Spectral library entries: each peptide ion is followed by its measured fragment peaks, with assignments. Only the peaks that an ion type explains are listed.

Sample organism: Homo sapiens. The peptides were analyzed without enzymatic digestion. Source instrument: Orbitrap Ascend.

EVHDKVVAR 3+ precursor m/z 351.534
110.0713   0.55 [H immonium]; 158.0927   0.10 [y1-NH3]; 171.1126   0.08 [int(VA)]; 175.1191   0.53 [y1]; 201.1238   0.14 [a2]
209.1400   0.17 [int(VH-CO)]; 229.1305   0.19 [y2-NH3]; 237.1350   0.24 [int(VH)]; 246.1564   0.35 [y2]; 253.0933   0.12 [int(HD)]
286.6980   0.07 [y5^2]; 345.2246   1.00 [y3]; 345.5299   0.12 [parent-H2O^3]; 345.6807   0.08 [b6-H2O^2]; 348.1671   0.17 [b3-H2O]
444.2934   0.23 [y4]; 463.1943   0.14 [b4-H2O]; 572.3868   0.09 [y5]; 591.2914   0.13 [b5-H2O]; 687.4194   0.11 [y6]
824.4738   0.45 [y7]
Match probability: 99%

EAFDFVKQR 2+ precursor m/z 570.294
120.0808   0.19 [F immonium]; 173.0920   0.07 [a2]; 175.1190   0.08 [y1]; 183.0768   0.04 [b2-H2O]; 201.0874   0.04 [b2]
303.1784   0.06 [y2]; 431.2730   0.10 [y3]; 445.1732   0.05 [b4-H2O]; 463.1852   0.02 [b4]; 530.3401   0.13 [y4]
592.2449   0.04 [b5-H2O]; 677.4099   0.19 [y5]; 792.4363   0.19 [y6]; 939.5027   0.39 [y7]; 1139.5841   1.00 [parent]
Match probability: 99%

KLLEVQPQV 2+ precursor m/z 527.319
118.0862   0.05 [y1]; 228.1337   0.14 [y2-H2O]; 229.1182   0.11 [y2-NH3]; 246.1454   0.06 [y2]; 326.1709   0.34 [y3-NH3]
343.1977   0.60 [y3]; 355.2703   0.04 [b3]; 453.2451   0.07 [y4-H2O]; 454.2328   0.04 [y4-NH3]; 466.3034   0.05 [b4-H2O]
484.3131   0.07 [b4]; 555.3859   0.05 [a5]; 565.3689   0.06 [b5-H2O]; 583.3820   0.23 [b5]; 683.4438   0.04 [a6]
693.4301   0.18 [b6-H2O]; 694.4175   0.15 [b6-NH3]; 711.4404   1.00 [b6]; 808.4978   0.05 [b7]; 936.5526   0.15 [b8]
Match probability: 99%

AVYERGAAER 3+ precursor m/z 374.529
136.0757   0.11 [Y immonium]; 143.1180   0.12 [a2]; 158.0926   0.02 [y1-NH3]; 171.1131   0.01 [b2]; 175.1192   0.10 [y1]
265.1183   0.02 [int(YE-CO)]; 293.1145   0.01 [int(YE)]; 449.2148   0.01 [int(YER)]; 503.2581   0.06 [y5]; 642.3336   0.02 [y6-NH3]
659.3586   0.07 [y6]; 771.3757   0.02 [y7-NH3]; 788.4003   0.11 [y7]; 934.4354   0.05 [y8-NH3]; 951.4643   1.00 [y8]
1050.5332   0.10 [y9]
Match probability: 99%

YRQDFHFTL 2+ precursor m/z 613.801
110.0714   0.08 [H immonium]; 120.0809   0.16 [F immonium]; 136.0759   0.22 [Y immonium]; 215.1402   0.02 [y2-H2O]; 221.1286   0.03 [int(FT-CO)]
233.1503   0.05 [y2]; 249.1237   0.06 [int(FT)]; 285.1348   0.04 [int(FH)]; 362.2092   0.02 [y3-H2O]; 380.2191   0.02 [y3]
563.2571   0.19 [b4]; 664.3470   0.02 [y5]; 710.3254   0.20 [b5]; 819.3928   0.56 [a6]; 847.3854   1.00 [b6]
966.4639   0.22 [a7]; 994.4544   0.38 [b7]; 1067.5027   0.03 [a8]; 1077.4896   0.22 [b8-H2O]; 1095.5013   0.35 [b8]
1226.5975   0.68 [parent]
Match probability: 99%

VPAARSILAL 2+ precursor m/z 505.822
132.1020   0.09 [y1]; 141.1024   0.02 [int(PA-CO)]; 169.0976   0.01 [int(PA)]; 169.1339   0.04 [a2]; 185.1284   0.03 [y2-H2O]
197.1289   0.03 [b2]; 203.1392   0.14 [y2]; 396.2365   0.01 [int(PAAR)]; 447.2826   0.01 [y9-H2O^2]; 596.3530   0.08 [int(PAARSI)]
667.4249   0.08 [a7]; 672.4377   0.02 [y6]; 695.4244   0.12 [b7]; 743.4785   0.06 [y7]; 808.5046   0.38 [b8]
814.5154   0.41 [y8]; 851.5471   0.06 [a9]; 879.5433   0.27 [b9]; 911.5695   1.00 [y9]
Match probability: 99%